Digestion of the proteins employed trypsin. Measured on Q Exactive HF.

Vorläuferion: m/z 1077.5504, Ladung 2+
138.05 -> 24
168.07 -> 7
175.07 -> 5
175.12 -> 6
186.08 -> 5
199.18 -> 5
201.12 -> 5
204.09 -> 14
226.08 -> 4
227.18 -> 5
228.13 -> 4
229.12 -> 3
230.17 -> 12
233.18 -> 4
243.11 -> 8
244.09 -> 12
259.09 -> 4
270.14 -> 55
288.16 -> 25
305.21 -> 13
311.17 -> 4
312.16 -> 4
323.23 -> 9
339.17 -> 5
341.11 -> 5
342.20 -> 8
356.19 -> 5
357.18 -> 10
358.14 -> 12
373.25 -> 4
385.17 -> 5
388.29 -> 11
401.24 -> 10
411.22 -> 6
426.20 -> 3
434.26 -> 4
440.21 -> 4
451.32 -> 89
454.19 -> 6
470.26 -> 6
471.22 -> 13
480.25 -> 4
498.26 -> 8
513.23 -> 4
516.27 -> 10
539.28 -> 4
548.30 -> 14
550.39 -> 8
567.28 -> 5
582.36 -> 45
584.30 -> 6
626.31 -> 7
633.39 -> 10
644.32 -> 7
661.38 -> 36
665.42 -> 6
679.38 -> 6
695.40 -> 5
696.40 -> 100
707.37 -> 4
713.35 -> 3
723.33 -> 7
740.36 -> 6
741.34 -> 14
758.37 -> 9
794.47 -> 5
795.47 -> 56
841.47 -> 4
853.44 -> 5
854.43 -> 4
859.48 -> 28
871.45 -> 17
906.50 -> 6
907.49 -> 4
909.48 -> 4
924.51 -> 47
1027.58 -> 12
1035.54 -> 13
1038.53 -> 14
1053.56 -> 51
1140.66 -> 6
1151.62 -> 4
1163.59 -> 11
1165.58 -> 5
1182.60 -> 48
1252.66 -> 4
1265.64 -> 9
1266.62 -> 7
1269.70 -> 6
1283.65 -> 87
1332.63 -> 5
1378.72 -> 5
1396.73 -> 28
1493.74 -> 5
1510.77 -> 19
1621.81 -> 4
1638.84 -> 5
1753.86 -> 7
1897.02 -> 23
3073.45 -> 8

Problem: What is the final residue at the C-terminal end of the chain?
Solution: Lysine (K).

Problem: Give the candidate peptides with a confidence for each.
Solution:
  SSLLDQNLTEEEVNMK(tmtpro): firm

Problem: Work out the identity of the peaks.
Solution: 175.07 b2, 199.18 int LL-CO, 201.12 int SL, 227.18 int LL, 228.13 int NL, 229.12 int LD, 243.11 int QN, 244.09 int DQ, 259.09 int EE, 270.14 b3-H2O, 288.16 b3, 305.21 cleaved tag, 342.20 int LLD, 356.19 int QNL, 357.18 int LDQ, 358.14 int DQN, 373.25 a4, 401.24 b4, 451.32 y1, 470.26 int LLDQ, 471.22 int LDQN, 498.26 b5-H2O, 516.27 b5, 582.36 y2, 626.31 b6-H2O, 644.32 b6, 679.38 y3-NH3, 696.40 y3, 740.36 b7-H2O, 741.34 b7-NH3, 758.37 b7, 795.47 y4, 853.44 b8-H2O, 854.43 b8-NH3, 871.45 b8, 906.50 y5-H2O, 907.49 y5-NH3, 924.51 y5, 1035.54 y6-H2O, 1053.56 y6, 1165.58 y7-NH3, 1182.60 y7, 1265.64 y8-H2O, 1266.62 y8-NH3, 1283.65 y8, 1378.72 y9-H2O, 1396.73 y9, 1493.74 y10-NH3, 1510.77 y10, 1621.81 y11-NH3, 1638.84 y11, 1753.86 y12

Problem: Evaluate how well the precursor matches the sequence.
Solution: Calculation gives m/z 1077.5496, hence an error of +0.7 ppm.

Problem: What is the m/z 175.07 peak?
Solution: Ion: b2. m/z: 175.07. Corresponds to the first 2 residues (SS), charge 1+.